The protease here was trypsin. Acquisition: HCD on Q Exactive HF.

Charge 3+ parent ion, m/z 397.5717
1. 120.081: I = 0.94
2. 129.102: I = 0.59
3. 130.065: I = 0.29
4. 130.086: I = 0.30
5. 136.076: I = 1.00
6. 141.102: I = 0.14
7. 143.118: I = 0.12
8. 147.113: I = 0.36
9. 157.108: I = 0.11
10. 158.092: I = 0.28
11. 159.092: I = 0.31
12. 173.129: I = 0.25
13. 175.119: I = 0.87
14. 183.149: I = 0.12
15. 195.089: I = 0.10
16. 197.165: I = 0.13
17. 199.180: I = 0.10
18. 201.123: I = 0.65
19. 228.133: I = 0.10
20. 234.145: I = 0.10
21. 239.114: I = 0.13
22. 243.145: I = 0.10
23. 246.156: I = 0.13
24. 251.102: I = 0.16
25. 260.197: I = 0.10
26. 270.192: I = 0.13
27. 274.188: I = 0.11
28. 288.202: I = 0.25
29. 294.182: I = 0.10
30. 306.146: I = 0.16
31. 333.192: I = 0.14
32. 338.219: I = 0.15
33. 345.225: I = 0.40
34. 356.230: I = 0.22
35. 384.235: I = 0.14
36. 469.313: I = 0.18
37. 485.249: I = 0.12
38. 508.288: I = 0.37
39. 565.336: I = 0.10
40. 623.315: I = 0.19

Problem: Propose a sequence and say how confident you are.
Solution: KNILVDYGLR (prob. 0.99)

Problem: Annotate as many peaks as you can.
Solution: immonium Y (136.076) | y(1)-H2O (157.108) | y(1)-NH3 (158.092) | y(1) (175.119) | b(2) (243.145) | y(2)-H2O (270.192) | y(2) (288.202) | b(3)-H2O (338.219) | y(3) (345.225) | b(3) (356.230) | b(4) (469.313) | y(4) (508.288) | y(5) (623.315)